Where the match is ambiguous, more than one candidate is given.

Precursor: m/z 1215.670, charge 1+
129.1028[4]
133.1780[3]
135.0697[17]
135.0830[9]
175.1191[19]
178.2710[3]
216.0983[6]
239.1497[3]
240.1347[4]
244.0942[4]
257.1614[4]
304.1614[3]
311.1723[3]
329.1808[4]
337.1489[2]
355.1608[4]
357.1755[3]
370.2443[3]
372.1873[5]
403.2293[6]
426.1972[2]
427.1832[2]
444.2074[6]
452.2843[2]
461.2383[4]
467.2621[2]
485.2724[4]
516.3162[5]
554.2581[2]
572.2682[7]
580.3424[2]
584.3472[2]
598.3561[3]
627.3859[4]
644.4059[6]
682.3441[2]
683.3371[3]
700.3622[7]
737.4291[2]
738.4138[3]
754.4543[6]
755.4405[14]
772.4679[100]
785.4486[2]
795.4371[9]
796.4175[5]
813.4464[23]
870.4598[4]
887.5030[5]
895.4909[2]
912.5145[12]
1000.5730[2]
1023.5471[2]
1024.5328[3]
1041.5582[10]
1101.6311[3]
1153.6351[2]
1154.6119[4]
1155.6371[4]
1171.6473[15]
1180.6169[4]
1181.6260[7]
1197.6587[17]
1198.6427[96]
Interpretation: NTIDQKIVER 99%
Modified residues: none
Molecular formula: C51H90N16O18
Share of listed intensity explained: 79%
Backbone bonds with an ion: 9 of 9
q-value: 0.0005
Source protein: Lymphoid-specific helicase (HELLS, Q9NRZ9)
Observed mass: 1214.663 Da
Residues whose order the peaks leave open: none
Ions assigned: 175.12 = y1; 216.10 = b2; 244.09 = internal DQ; 257.16 = internal QK; 304.16 = y2; 329.18 = b3; 357.18 = internal IDQ; 370.24 = internal QKI; 372.19 = internal DQK; 403.23 = y3; 444.21 = b4; 485.27 = internal IDQK; 516.32 = y4; 554.26 = b5-H2O; 572.27 = b5; 627.39 = y5-NH3; 644.41 = y5; 683.34 = b6-NH3; 700.36 = b6; 754.45 = y6-H2O; 755.44 = y6-NH3; 772.47 = y6; 785.45 = a7; 795.44 = b7-H2O; 796.42 = b7-NH3; 813.45 = b7; 870.46 = y7-NH3; 887.50 = y7; 895.49 = b8-NH3; 912.51 = b8; 1000.57 = y8; 1023.55 = b9-H2O; 1024.53 = b9-NH3; 1041.56 = b9; 1101.63 = y9; 1197.66 = precursor-H2O; 1198.64 = precursor-NH3

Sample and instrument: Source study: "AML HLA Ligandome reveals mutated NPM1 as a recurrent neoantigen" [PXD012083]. The biological material was derived from Homo sapiens. Recorded for this sample: clinical group: acute myeloid leukemia; extract: HLA-bound peptides (immunoprecipitation). Digestion: none; peptides measured without protease treatment. Frag. method: HCD.